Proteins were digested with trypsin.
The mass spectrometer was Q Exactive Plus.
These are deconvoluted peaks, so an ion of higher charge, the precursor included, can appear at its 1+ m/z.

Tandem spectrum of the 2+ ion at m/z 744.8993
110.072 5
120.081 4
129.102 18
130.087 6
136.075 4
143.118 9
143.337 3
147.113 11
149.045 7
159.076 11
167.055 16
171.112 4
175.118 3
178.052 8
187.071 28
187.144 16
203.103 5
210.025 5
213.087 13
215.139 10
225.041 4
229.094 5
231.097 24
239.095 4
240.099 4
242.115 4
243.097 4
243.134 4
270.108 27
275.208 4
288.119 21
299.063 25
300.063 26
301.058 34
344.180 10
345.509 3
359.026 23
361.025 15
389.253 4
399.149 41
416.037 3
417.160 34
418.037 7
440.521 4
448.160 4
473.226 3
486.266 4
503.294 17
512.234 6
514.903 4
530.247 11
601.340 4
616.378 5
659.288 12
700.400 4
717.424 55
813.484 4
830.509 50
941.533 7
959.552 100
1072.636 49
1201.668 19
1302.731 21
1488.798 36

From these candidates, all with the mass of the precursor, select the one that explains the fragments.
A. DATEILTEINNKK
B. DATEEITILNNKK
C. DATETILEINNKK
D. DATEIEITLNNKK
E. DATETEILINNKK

D.

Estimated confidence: confident, 99%
Matched peaks:
  129.10 y1-H2O
  130.09 y1-NH3
  147.11 y1
  159.08 a2
  187.07 b2
  187.14 IT-CO internal
  203.10 TE-CO internal
  213.09 TE-H2O internal
  215.14 IT internal
  229.09 NN internal
  231.10 TE internal
  243.13 EI internal
  270.11 b3-H2O
  275.21 y2
  288.12 b3
  344.18 TEI internal
  389.25 y3
  399.15 b4-H2O
  417.16 b4
  473.23 TEIE internal
  486.27 y4-NH3
  503.29 y4
  512.23 b5-H2O
  530.25 b5
  601.34 y10++
  616.38 y5
  659.29 b6
  700.40 y6-NH3
  717.42 y6
  813.48 y7-NH3
  830.51 y7
  941.53 y8-H2O
  959.55 y8
  1072.64 y9
  1201.67 y10
  1302.73 y11
  1488.80 parent